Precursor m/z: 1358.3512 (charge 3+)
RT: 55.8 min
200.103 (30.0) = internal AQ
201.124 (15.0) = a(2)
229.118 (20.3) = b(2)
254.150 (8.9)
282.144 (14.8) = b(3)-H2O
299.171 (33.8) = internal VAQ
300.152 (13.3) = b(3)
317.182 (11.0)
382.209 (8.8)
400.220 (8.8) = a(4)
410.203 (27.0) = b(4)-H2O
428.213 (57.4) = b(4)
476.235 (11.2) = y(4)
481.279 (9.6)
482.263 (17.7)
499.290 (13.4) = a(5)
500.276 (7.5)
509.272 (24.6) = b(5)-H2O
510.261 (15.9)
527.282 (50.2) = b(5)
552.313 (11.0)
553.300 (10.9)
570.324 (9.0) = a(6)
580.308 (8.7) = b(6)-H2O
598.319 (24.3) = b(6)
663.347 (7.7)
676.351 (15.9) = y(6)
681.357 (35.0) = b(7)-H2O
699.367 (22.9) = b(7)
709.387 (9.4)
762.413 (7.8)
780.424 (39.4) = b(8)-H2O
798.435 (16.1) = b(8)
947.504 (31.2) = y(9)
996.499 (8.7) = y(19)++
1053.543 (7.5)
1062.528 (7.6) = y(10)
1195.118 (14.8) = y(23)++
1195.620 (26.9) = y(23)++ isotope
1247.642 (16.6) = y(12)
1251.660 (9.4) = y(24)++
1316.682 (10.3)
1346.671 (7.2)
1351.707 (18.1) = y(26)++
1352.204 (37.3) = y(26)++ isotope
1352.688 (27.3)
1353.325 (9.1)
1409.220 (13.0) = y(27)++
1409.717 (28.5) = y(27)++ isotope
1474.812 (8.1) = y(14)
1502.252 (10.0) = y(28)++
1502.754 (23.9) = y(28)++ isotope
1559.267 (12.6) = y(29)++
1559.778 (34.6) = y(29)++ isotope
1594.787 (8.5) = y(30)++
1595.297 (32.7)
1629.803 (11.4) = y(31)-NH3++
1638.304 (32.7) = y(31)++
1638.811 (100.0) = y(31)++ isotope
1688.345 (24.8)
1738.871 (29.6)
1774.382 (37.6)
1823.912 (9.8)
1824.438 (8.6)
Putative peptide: EVAQVATVSANWDAEIGNIIAEAMDKVGKDGTITVEEAK (99%)
Formula: C175H286N46O63S
Precursor mass error: +0.2 ppm
Bond coverage: 21 of 38
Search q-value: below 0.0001
Protein match: Chaperonin GroEL (groEL, B2UKV8)
Location: 142-180

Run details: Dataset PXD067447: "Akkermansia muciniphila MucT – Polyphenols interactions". The analysed material came from Akkermansia muciniphila ATCC BAA-835. Sample conditions: strain: MucT (ATCC BAA-835); material: cells; medium: basal medium; treatment: vehicle control; time: 21 h. The protease here was trypsin. MS2 spectra: HCD, acquired on Orbitrap Exploris 480.